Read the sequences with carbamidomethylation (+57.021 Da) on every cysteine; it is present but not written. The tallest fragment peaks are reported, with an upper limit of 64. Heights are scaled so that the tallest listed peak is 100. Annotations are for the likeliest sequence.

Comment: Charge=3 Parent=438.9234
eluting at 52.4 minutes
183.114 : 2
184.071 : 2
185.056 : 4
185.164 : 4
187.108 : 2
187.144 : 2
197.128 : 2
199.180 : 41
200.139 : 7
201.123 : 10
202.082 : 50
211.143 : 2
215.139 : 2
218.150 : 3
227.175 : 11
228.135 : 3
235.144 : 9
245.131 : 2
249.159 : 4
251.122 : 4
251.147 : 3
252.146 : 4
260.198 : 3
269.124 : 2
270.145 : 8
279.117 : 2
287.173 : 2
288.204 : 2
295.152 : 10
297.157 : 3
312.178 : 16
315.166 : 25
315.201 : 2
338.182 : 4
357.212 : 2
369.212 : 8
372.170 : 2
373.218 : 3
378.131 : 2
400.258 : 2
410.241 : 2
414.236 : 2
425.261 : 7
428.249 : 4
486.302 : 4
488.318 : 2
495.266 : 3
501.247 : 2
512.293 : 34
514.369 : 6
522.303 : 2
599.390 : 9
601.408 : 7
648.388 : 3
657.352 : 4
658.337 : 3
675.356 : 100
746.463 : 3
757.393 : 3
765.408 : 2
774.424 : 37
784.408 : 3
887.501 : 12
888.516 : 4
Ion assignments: y2 +HR 312.178, y3 +L 425.261, y4 +S 512.293, y5 +Y 675.356, y5^2+ 338.182, y6 +V 774.424, y7 +L 887.501, b2 +LL 227.175, b4 +SN 428.249, y2-17 295.152, y4-17 495.266, y5-18 657.352, y6-17 757.393, b4-18 410.241, a2 199.180, a4 400.258, int(LS-18) 183.114, int(SN-18) 184.071, int(NL-28) 200.139, int(LS) 201.123, int(SN) 202.082, int(NL) 228.135, int(LSN-18) 297.157, int(LSN) 315.166, int(SNLV) 414.236, int(YSLH) 501.247
Candidate: LLSNLVYSLHR [firm, 99%]
PTMs: none
Chemical formula: C60H99N17O16
Theoretical neutral mass: 1313.7456 Da
Precursor mass error: +2.1 ppm
Matched intensity: 75%
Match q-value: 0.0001
Protein's organism: Leishmania mexicana

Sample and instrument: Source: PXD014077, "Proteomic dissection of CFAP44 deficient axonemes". The sample was sourced from Leishmania mexicana MHOM/GT/2001/U1103. The sample: strain: MHOM/GT/2001/U1103 Cas9 T7; material: flagellar skeletons (axonemes) of promastigotes; genotype: parental (Cas9 T7); extract: detergent- and salt-insoluble flagellar skeleton fraction. Protease: trypsin. Measured on Q Exactive (HCD).